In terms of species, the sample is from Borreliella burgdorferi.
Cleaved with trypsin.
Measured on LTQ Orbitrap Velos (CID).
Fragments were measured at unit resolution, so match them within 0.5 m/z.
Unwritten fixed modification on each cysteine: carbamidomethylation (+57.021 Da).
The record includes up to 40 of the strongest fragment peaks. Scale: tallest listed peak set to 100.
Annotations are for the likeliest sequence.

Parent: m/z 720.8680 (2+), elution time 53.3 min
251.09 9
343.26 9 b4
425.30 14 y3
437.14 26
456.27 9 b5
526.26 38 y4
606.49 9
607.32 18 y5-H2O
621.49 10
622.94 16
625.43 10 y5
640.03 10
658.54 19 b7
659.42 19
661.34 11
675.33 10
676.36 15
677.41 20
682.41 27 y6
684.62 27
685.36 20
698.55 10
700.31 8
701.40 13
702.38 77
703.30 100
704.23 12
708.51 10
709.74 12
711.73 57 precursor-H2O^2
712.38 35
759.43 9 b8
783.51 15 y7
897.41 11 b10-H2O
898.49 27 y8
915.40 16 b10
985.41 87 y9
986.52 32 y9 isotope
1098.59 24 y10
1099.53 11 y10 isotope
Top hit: ISAALSDTGVTYSR
Certainty: 99%
Mods: none
Molecular formula: C61H101N17O23
Monoisotopic mass: 1439.7256 Da
Intensity explained: 47%
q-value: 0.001
Source protein: Large ribosomal subunit protein bL20 (rplT, O51206)
Protein positions: 65-78
Organism: Borreliella burgdorferi
Observed mass: 1439.721 Da